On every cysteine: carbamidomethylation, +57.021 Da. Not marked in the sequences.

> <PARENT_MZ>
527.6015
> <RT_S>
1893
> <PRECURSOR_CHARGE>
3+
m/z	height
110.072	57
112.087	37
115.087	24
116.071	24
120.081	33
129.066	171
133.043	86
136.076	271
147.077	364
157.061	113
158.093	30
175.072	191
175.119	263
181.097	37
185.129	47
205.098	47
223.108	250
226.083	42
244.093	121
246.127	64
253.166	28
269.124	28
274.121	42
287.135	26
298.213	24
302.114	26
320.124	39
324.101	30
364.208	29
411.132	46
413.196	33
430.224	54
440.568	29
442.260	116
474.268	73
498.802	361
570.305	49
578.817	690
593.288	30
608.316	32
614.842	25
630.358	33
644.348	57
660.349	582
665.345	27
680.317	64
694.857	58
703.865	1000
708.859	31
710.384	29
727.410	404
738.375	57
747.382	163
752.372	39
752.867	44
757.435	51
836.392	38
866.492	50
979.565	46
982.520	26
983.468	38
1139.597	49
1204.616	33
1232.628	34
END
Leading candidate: SSSYCLRPGVGLER - 0.99
Modified residues: only the fixed ones
Theoretical neutral mass: 1579.7777 Da
Precursor mass error: +3.2 ppm
Matched intensity: 79%
Backbone bonds with an ion: 10 of 13
Measured neutral mass: 1579.783 Da
Termini: one end was not made by the enzyme
Ion assignments: 112.087 [imm. R-NH3] | 133.043 [imm. C(cam)] | 136.076 [imm. Y] | 147.077 [a2] | 157.061 [b2-H2O] | 158.093 [y1-NH3] | 175.072 [b2] | 175.119 [y1] | 244.093 [b3-H2O] | 246.127 [internal CL-CO] | 274.121 [internal CL] | 287.135 [y2-NH3] | 324.101 [internal YC] | 364.208 [y7++] | 411.132 [internal SYC] | 430.224 [internal CLR] | 440.568 [y11+++] | 442.260 [y8++] | 474.268 [y4] | 498.802 [y9++] | 570.305 [y10-NH3++] | 578.817 [y10++] | 593.288 [internal YCLR] | 630.358 [y6] | 660.349 [y11++] | 694.857 [y12-H2O++] | 703.865 [y12++] | 710.384 [y7-NH3] | 727.410 [y7] | 738.375 [y13-H2O++] | 747.382 [y13++] | 866.492 [y8-NH3] | 979.565 [y9-NH3] | 1139.597 [y10-NH3]

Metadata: enzyme=trypsin. Fragmentation mode: HCD.